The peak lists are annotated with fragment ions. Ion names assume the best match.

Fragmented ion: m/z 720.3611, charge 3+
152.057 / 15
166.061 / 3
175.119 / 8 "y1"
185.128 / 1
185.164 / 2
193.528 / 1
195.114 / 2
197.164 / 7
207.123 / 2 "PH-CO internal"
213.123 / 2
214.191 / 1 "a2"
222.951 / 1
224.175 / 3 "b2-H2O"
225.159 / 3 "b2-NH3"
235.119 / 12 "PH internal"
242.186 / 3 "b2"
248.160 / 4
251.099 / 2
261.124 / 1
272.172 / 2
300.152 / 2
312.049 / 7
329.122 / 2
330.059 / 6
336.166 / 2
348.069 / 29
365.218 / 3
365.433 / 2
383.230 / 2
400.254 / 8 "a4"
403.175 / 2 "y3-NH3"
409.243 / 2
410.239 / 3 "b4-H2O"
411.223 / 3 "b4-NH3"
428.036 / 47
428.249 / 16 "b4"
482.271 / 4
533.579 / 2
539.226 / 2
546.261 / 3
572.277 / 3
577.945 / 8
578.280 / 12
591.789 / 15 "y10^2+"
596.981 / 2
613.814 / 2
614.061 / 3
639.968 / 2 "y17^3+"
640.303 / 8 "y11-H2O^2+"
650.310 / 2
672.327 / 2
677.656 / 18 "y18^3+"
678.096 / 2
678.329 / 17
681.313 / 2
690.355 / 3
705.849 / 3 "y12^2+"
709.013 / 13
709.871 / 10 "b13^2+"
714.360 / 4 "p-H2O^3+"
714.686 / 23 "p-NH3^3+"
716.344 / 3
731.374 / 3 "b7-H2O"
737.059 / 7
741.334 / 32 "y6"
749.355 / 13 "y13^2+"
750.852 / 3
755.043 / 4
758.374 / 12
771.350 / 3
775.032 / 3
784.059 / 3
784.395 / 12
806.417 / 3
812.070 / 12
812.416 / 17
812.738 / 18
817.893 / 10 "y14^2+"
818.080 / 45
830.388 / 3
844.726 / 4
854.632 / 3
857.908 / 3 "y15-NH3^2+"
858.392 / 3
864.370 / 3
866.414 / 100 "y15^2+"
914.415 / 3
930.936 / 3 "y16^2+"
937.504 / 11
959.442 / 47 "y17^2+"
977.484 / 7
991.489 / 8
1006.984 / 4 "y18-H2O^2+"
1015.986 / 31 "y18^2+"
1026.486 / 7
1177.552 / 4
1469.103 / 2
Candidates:
1. KLGEPHSIDRLGDASYNMR (99%)
Modifications: none
Chemical formula: C91H147N29O30S
Calculated monoisotopic mass: 2158.0589 Da
Share of listed intensity explained: 48%
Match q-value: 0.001
From protein: Soluble lytic murein transglycosylase SdpA (sdpA, A0A0H3C7P1)
Protein positions: 569-587
Species: Caulobacter vibrioides
Observed mass: 2158.061 Da
Order not shown by the fragments: I8-D9, R10-D13, A14-M18

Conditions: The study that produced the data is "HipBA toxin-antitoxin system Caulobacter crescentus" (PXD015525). Source species: Caulobacter vibrioides NA1000. Cells lysed by pressure disruption, TCA/acetone protein precipitation, Lys-C/trypsin digestion, SCX fractionation, Fe-IMAC phosphopeptide enrichment; nano-LC C18 reversed phase, Q Exactive data-dependent MS/MS, positive mode. Sample conditions: strain: NA1000; material: cells; genotype: wild type; time: exponential phase; medium: PYE; extract: SCX fraction, IMAC phosphopeptide enrichment. Protein cleavage by trypsin. Run on Q Exactive, fragmented with HCD.